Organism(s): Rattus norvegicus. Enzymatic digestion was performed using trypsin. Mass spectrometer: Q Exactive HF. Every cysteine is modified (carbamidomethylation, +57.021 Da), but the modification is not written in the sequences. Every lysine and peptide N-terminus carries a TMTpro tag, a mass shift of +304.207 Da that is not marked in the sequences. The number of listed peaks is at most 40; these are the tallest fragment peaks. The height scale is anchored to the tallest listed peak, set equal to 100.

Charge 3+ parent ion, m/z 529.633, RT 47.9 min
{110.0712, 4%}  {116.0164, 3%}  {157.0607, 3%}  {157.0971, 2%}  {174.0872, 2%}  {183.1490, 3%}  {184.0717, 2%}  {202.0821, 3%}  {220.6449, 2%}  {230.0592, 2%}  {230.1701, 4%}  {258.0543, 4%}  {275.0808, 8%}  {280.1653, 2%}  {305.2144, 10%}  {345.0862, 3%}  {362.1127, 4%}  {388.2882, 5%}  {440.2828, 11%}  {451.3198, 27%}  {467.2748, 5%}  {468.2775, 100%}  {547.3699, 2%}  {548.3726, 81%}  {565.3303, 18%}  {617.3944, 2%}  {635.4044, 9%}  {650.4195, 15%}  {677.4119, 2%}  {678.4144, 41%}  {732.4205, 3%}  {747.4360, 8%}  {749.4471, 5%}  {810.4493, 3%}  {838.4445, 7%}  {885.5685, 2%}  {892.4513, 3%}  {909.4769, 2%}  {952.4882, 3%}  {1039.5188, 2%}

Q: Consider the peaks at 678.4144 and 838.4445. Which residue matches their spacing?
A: Gap 160.0301: cysteine (C) with carbamidomethylation, residue mass 160.0306.

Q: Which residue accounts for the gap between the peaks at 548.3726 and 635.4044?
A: Gap 87.0318: serine (S), residue mass 87.0320.

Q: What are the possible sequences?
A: YPICNSPK
Certainty: confident, 99%

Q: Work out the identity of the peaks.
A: int(NS-28) at 174.0872, int(NS-18) at 184.0717, int(NS) at 202.0821, int(CN) at 275.0808, whole tag at 305.2144, int(CNS) at 362.1127, a1 at 440.2828, y1 at 451.3198, b1 at 468.2775, y2 at 548.3726, b2 at 565.3303, y3-18 at 617.3944, y3 at 635.4044, a3 at 650.4195, b3 at 678.4144, y4-17 at 732.4205, y4 at 749.4471, a4 at 810.4493, b4 at 838.4445, y5-17 at 892.4513, y5 at 909.4769, b5 at 952.4882, b6 at 1039.5188

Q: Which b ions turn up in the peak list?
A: b1, b2, b3, b4, b5 and b6.

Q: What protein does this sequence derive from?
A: Receptor-type tyrosine-protein phosphatase zeta (Ptprz1, Q62656), residues 53 to 60.

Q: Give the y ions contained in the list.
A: y1, y2, y3, y4 and y5.